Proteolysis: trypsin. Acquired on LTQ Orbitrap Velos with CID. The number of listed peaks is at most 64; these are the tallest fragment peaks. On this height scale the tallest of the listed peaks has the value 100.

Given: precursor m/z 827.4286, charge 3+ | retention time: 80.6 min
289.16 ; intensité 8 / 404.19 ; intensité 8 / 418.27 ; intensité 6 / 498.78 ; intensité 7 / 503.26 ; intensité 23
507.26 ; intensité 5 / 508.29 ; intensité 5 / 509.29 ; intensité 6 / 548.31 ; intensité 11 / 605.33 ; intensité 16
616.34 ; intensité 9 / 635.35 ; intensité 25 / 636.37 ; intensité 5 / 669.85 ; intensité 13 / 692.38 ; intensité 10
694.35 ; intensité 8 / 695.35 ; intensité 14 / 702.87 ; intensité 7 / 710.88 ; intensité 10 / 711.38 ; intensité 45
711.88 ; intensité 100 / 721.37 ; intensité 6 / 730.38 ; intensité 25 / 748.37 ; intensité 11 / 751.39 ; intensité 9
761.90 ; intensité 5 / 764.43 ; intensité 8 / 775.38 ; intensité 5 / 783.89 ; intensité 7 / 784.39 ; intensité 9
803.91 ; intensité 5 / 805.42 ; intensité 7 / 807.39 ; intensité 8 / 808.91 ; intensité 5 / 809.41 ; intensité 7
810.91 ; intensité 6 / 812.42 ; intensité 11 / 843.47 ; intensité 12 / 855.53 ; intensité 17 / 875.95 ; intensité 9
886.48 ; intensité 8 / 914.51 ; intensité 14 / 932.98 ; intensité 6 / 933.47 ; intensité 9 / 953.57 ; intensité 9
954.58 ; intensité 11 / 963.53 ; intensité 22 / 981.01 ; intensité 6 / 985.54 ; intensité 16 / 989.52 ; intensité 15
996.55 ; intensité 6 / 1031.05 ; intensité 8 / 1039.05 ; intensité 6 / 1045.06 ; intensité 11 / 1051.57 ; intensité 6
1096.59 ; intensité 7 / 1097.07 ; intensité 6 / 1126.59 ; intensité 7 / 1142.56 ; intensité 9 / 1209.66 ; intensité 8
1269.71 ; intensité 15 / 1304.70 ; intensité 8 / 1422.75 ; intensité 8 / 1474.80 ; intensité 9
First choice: LDYYGNQVSLDKVAALNIVDNR
How sure: almost certain, 99%
Could also be: none
PTMs: none
Theoretical neutral mass: 2479.2707 Da
Explained intensity: 34%
Backbone bonds with an ion: 12 of 21
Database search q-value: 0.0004
Measured neutral mass: 2479.264 Da
Residues whose order the peaks leave open: L1-D2, G5-V8, S9-V13, N21-R22
Fragment assignments: 289.16 (y2), 404.19 (y3), 503.26 (y4), 616.34 (y5), 730.38 (y6), 748.37 (b13++), 751.39 (y20+++), 764.43 (y14++), 775.38 (b14-NH3++), 783.89 (b14++), 784.39 (b14++ iso1), 810.91 (b15-NH3++), 843.47 (y7), 875.95 (b16++), 914.51 (y8), 932.98 (b17++), 963.53 (y18++), 981.01 (b18-NH3++), 985.54 (y9), 989.52 (b18++), 1039.05 (b19++), 1045.06 (y19++), 1126.59 (y20++)